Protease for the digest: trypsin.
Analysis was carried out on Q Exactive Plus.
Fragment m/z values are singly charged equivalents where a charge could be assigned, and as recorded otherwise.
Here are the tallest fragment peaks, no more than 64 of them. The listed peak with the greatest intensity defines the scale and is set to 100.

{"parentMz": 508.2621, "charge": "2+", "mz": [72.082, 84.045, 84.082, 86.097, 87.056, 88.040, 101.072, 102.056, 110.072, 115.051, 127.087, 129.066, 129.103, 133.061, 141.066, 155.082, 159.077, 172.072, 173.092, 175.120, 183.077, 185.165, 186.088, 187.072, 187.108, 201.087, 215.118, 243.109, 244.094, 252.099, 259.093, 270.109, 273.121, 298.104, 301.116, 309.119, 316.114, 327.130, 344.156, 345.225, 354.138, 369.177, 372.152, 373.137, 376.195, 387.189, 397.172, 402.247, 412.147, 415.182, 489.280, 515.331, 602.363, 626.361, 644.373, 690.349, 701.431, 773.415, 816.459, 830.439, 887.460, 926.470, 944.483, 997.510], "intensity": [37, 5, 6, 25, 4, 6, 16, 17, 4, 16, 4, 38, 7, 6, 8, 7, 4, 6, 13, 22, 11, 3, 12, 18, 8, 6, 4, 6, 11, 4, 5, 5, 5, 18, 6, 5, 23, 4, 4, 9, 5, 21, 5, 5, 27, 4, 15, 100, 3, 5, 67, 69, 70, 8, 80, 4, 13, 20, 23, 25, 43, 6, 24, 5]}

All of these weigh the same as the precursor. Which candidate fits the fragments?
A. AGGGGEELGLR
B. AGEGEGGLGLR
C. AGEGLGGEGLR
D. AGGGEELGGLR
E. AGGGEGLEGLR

AGGGEELGGLR, labeled D.

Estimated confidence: firm, 99%
Annotation:
- imm E-H2O, 84.05
- imm L/I, 86.10
- internal GG-CO, 87.06
- a2, 101.07
- imm E, 102.06
- internal GG, 115.05
- b2, 129.07
- internal GE-CO, 159.08
- internal GGG, 172.07
- y1, 175.12
- b3, 186.09
- internal GE, 187.07
- b4, 243.11
- internal GGE, 244.09
- internal EE, 259.09
- internal GEE-H2O, 298.10
- internal GGGE, 301.12
- internal GEE, 316.11
- a5, 344.16
- y3, 345.23
- b5-H2O, 354.14
- b5, 372.15
- internal GGEE, 373.14
- y4, 402.25
- y5, 515.33
- y6-H2O, 626.36
- y6, 644.37
- y7, 773.42
- y8, 830.44
- y9, 887.46
- y10-H2O, 926.47
- y10, 944.48